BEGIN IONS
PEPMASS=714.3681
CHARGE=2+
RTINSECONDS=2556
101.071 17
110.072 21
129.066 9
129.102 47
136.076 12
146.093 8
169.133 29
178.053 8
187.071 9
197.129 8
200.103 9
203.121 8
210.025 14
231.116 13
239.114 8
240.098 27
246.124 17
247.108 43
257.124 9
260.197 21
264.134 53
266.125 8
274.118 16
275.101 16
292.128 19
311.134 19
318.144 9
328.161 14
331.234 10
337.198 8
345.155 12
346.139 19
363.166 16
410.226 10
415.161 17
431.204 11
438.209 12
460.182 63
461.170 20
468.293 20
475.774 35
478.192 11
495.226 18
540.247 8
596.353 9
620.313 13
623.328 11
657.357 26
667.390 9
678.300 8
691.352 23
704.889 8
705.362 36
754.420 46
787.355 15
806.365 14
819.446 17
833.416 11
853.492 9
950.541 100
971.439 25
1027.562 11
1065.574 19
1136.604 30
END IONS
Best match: QYADPVSAQHAKL, probability 99%
Modifications: none
Formula: C63H98N18O20
Explained intensity: 60%
Protein match: Polypyrimidine tract-binding protein 1 (PTBP1, P26599)
Residues: 227-239
Neutral mass: 1426.722 Da
Fragment assignments: 101.07 -> a1; 110.07 -> H immonium; 136.08 -> Y immonium; 169.13 -> internal-PV-28; 187.07 -> internal-AD; 197.13 -> internal-PV; 200.10 -> internal-AQ; 260.20 -> y2; 264.13 -> a2; 266.13 -> internal-QH; 274.12 -> b2-18; 275.10 -> b2-17; 292.13 -> b2; 331.23 -> y3; 337.20 -> internal-HAK; 345.16 -> b3-18; 346.14 -> b3-17; 363.17 -> b3; 460.18 -> b4-18; 461.17 -> b4-17; 468.29 -> y4; 475.77 -> y9^2+; 478.19 -> b4; 540.25 -> b10-18^2+; 596.35 -> y5; 620.31 -> internal-PVSAQH; 667.39 -> y6; 705.36 -> p-18^2+; 754.42 -> y7; 853.49 -> y8; 950.54 -> y9; 1065.57 -> y10; 1136.60 -> y11

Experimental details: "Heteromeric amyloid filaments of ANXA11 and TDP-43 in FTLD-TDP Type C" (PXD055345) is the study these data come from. This sample is of Homo sapiens origin. The sample: material: prefrontal cortex, sarkosyl-insoluble filament extract; clinical group: FTLD-TDP type C; extract: sarkosyl-insoluble, chymotrypsin digest; fraction: 2. Digestion of the proteins employed chymotrypsin. Acquisition details: instrument Q Exactive Plus, fragmentation HCD.